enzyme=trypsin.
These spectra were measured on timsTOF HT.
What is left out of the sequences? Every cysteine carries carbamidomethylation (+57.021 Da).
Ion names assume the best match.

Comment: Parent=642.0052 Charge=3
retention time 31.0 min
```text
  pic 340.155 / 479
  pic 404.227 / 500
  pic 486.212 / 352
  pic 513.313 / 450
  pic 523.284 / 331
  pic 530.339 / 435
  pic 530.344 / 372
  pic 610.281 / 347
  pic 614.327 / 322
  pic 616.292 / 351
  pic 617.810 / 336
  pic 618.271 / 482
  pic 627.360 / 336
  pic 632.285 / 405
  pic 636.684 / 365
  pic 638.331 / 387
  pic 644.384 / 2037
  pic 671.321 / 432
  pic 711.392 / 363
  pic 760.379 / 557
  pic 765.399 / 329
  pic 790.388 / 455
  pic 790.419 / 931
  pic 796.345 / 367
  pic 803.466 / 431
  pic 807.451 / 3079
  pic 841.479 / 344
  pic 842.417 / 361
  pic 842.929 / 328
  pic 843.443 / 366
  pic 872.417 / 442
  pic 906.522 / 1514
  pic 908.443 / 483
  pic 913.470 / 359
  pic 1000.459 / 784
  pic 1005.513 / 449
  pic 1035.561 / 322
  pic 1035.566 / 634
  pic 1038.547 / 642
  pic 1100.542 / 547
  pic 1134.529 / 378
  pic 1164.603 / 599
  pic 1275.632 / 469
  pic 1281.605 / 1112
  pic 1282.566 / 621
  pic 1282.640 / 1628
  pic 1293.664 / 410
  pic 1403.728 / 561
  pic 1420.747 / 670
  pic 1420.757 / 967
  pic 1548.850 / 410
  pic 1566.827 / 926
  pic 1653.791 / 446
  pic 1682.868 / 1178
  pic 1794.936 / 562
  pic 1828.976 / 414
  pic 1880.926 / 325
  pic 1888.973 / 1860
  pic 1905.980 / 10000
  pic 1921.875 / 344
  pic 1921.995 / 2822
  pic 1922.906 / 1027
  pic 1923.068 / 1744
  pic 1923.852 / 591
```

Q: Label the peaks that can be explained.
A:
m/z 530.34: y4
m/z 644.38: y5
m/z 807.45: y6
m/z 404.23: y6^2
m/z 906.52: y7
m/z 1035.56: y8
m/z 1164.60: y9
m/z 1420.76: y11
m/z 1682.87: y13
m/z 513.31: y4-17
m/z 627.36: y5-17
m/z 790.42: y6-17
m/z 1275.63: y10-17
m/z 638.33: y10-17^2
m/z 1403.73: y11-17
m/z 340.16: b3-17
m/z 614.33: b5-18
m/z 872.42: b7-17
m/z 1100.54: b9-17

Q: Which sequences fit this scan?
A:
* QLDFKQEEVYNNIKR [confident, 99%]

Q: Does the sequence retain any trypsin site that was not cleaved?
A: 2 missed, following K5 and K14.

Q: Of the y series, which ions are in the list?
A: y4, y5, y6, y7, y8, y9, y11 and y13.

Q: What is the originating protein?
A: 23S rRNA (Uracil(1939)-C(5))-methyltransferase RlmD (rlmD, A0A3M7TJ35), residues 94 to 108.